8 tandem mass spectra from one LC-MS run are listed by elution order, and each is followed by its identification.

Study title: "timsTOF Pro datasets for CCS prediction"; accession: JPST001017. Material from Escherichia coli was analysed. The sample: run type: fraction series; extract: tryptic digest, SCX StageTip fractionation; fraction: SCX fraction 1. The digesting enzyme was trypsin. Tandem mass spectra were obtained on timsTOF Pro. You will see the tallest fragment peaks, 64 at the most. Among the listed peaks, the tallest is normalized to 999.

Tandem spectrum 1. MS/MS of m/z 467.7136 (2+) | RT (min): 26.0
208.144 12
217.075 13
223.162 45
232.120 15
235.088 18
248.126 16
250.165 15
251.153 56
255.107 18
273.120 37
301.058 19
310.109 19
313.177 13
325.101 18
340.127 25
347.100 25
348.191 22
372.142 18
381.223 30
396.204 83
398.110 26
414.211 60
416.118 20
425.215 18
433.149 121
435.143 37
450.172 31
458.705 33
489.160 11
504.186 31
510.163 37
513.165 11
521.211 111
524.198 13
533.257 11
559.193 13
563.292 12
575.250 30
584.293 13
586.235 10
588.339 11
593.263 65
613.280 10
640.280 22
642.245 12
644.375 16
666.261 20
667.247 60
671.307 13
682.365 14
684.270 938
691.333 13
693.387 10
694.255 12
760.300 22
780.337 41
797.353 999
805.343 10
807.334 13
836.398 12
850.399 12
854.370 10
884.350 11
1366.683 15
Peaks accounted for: 273.120: y2-NH3; 347.100: int. AC[Carbamidomethyl]D; 348.191: int. LYA; 414.211: b3; 433.149: y3-NH3; 450.172: y3; 458.705: parent-H2O²⁺; 504.186: y4-NH3; 510.163: int. YAC[Carbamidomethyl]D; 521.211: y4; 666.261: y5-H2O; 667.247: y5-NH3; 684.270: y5; 760.300: b6; 797.353: y6
Leading candidate: HLYAC[Carbamidomethyl]DR [confident, 99%]
Cleavages seen: 5 of 6
Neutral mass: 933.413 Da

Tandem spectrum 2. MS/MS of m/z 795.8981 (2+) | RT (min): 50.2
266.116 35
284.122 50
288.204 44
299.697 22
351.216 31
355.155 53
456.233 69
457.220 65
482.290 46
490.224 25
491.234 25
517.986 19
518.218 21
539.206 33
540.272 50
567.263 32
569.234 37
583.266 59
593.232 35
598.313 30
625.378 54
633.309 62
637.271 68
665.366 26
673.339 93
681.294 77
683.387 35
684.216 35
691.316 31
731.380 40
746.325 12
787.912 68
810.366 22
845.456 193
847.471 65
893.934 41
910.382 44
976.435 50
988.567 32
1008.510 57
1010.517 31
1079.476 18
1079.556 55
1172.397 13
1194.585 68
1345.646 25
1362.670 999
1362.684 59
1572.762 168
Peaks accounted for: 284.122: int. PAD; 288.204: y2; 518.218: int. PADAY; 540.272: y9²⁺; 583.266: b6; 625.378: y5; 633.309: y11²⁺; 665.366: y6-NH3; 673.339: y12-NH3²⁺; 731.380: y13²⁺; 746.325: b7; 845.456: y7; 1008.510: y8; 1079.556: y9; 1194.585: y10; 1345.646: y12-NH3; 1362.684: y12
Leading candidate: EVPADAYYGVHTLR [confident, 99%]
Cleavages seen: 9 of 13
Neutral mass: 1589.782 Da

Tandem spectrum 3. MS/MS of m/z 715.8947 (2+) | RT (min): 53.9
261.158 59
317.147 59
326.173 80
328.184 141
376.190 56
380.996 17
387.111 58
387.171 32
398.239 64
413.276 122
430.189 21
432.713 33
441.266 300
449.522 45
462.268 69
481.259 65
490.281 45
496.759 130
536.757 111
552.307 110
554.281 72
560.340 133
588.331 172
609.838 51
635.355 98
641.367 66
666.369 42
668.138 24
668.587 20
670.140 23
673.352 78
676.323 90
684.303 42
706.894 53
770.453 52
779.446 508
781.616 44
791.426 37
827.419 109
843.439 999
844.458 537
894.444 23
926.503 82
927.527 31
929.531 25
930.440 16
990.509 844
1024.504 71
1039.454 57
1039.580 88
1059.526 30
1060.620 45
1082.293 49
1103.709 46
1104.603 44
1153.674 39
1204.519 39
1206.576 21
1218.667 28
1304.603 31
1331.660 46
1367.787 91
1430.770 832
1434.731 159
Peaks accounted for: 328.184: b3; 441.266: b4; 552.307: y9²⁺; 560.340: a5; 588.331: b5; 706.894: parent-H2O²⁺; 779.446: y7-CH4SO; 843.439: y7; 990.509: y8; 1430.770: parent
Leading candidate: DVILFPAM[Oxidation]RPQK [fairly confident, 90%]
Cleavages seen: 3 of 11
Neutral mass: 1429.775 Da

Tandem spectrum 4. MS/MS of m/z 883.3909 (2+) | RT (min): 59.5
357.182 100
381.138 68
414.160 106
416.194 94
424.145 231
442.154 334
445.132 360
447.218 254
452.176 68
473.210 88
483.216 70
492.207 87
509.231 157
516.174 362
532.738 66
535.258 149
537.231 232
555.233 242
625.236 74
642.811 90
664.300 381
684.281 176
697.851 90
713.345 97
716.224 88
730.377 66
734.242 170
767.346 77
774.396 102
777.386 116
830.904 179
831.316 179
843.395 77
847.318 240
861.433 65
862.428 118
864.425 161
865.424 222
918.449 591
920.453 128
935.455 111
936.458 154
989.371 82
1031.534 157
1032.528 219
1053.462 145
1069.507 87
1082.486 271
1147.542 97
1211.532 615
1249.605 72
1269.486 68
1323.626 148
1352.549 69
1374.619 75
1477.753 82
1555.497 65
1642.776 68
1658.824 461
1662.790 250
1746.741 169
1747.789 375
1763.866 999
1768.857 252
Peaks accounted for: 414.160: a4; 424.145: b4-H2O; 442.154: b4; 532.738: y9-H2O²⁺; 535.258: y4; 537.231: b5-H2O; 555.233: b5; 664.300: y5; 684.281: b6; 713.345: y12²⁺; 777.386: y6; 831.316: b7; 864.425: y7; 935.455: y8; 989.371: b9; 1082.486: y9; 1211.532: y10
Leading candidate: [Gln->pyro-Glu]-QDNTIEM[Oxidation]ASLESC[Carbamidomethyl]IR [confident, 99%]
Cleavages seen: 9 of 14
Neutral mass: 1764.767 Da

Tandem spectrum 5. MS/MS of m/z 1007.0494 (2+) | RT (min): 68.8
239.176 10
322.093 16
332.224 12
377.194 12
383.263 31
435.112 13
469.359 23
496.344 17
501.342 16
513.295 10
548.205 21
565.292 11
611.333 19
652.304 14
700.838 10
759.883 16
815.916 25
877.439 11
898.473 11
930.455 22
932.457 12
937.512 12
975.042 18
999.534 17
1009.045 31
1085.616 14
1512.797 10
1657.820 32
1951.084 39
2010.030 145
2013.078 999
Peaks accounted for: 383.263: b4; 496.344: b5; 815.916: y15²⁺; 898.473: b17²⁺; 930.455: b9; 975.042: parent-CH4SO²⁺; 2013.078: parent
Leading candidate: AVIVIM[Oxidation]GDDPKEDLAVLAK [fairly confident, 90%]
Cleavages seen: 4 of 18
Neutral mass: 2012.084 Da

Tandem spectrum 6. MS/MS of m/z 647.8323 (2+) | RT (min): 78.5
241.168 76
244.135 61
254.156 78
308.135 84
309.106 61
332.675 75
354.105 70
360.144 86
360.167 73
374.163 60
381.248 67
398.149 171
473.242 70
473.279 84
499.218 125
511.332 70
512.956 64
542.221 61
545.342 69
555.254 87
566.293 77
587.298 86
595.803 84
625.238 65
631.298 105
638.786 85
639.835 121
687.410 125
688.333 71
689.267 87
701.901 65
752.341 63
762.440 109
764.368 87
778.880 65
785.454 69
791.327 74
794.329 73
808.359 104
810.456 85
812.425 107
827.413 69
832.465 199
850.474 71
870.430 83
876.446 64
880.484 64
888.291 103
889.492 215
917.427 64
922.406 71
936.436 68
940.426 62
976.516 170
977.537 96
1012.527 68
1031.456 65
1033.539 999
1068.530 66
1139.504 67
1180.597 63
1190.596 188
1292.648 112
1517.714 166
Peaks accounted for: 545.342: y4; 587.298: int. WTWL; 832.465: y6; 889.492: y7; 976.516: y8; 1031.456: b9-H2O; 1033.539: y9; 1180.597: y10
Leading candidate: NFGSGWTWLVK [confident, 99%]
Cleavages seen: 6 of 10
Neutral mass: 1293.650 Da

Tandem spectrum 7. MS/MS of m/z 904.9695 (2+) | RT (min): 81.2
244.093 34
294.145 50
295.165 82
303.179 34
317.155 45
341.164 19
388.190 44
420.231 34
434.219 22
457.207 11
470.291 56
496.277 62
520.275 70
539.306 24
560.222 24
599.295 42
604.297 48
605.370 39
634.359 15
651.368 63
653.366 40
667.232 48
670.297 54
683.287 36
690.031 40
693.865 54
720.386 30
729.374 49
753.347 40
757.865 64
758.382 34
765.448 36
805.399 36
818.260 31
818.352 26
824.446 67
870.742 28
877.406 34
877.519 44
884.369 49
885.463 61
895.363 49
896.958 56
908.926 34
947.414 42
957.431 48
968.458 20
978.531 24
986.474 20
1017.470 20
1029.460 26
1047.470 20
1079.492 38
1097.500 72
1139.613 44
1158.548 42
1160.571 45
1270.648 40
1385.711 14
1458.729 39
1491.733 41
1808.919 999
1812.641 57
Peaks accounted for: 295.165: y2; 651.368: y5; 670.297: b7; 1139.613: y9; 1158.548: b11; 1385.711: b13; 1808.919: parent
Leading candidate: TPGGEVEFEVIKVEYL [fairly confident, 90%]
Cleavages seen: 4 of 15
Neutral mass: 1807.924 Da

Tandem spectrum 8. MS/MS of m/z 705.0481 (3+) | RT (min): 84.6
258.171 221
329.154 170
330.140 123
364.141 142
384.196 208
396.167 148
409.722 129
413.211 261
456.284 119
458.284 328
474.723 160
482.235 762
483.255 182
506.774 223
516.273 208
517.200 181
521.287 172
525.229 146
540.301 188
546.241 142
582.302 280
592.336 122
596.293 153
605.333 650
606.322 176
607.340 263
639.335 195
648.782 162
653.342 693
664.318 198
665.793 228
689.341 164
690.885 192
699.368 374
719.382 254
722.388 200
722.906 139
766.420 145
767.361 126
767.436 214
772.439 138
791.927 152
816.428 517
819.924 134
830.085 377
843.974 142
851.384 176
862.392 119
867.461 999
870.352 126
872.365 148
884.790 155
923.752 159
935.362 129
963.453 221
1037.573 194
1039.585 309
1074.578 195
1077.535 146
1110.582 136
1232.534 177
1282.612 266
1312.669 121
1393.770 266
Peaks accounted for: 329.154: y3-NH3; 482.235: b8²⁺; 582.302: y5; 605.333: b5; 653.342: y6; 699.368: parent-NH3³⁺; 722.388: b13-NH3²⁺; 766.420: y7; 816.428: b7; 819.924: y15-NH3²⁺; 867.461: y8; 963.453: b8; 1037.573: y10
Leading candidate: RSTIFPNM[Oxidation]IGLTIAVHNGR [fairly confident, 90%]
Cleavages seen: 8 of 18
Neutral mass: 2112.122 Da